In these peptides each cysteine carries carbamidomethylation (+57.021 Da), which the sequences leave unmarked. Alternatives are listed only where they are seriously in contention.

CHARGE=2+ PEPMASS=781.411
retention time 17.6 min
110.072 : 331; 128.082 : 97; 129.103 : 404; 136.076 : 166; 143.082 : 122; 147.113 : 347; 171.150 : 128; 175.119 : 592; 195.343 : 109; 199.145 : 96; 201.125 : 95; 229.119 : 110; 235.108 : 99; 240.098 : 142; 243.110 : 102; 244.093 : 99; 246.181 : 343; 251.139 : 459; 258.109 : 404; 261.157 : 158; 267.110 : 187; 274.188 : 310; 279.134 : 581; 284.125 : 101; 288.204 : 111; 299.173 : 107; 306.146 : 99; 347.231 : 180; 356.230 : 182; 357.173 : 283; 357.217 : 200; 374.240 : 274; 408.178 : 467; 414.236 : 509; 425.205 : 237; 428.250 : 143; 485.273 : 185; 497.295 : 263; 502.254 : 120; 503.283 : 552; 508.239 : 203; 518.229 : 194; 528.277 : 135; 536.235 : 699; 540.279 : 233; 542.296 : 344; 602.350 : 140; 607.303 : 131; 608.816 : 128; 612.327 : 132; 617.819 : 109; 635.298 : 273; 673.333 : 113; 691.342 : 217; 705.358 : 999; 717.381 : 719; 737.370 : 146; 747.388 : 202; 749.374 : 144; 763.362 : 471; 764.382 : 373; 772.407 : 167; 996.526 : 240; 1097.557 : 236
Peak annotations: 129.103 (y1-H2O), 147.113 (y1), 110.072 (imm H), 497.295 (y4), 996.526 (y9), 540.279 (y10-H2O^2), 772.407 (precursor-H2O^2), 612.327 (y5), 171.150 (a2), 608.816 (y11-H2O^2), 673.333 (y12-H2O^2), 617.819 (y11^2), 199.145 (b2)
Potential peptides:
* VVEHTGVIDDHGRK (almost certain, 99%)
PTMs: none
Elemental formula: C66H108N22O22
Calculated monoisotopic mass: 1560.8009 Da
Intensity explained: 17%
Backbone bonds with an ion: 6 of 13
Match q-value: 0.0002
Protein match: Disks large homolog 1 (dlg-1, G5ECY0)
Species: Caenorhabditis elegans
Neutral mass: 1560.807 Da
Order not shown by the fragments: H4-T5, G6-D9, H11-R13

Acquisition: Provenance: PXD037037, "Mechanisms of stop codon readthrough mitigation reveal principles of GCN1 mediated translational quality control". Species in the dataset: Caenorhabditis elegans and Homo sapiens. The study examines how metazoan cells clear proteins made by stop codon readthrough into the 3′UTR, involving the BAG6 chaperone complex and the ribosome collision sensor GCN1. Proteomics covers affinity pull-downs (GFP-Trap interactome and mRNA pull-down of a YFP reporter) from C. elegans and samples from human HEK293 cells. Digest: trypsin. The peptide ions were fragmented by HCD; the mass spectrometer was Q Exactive HF.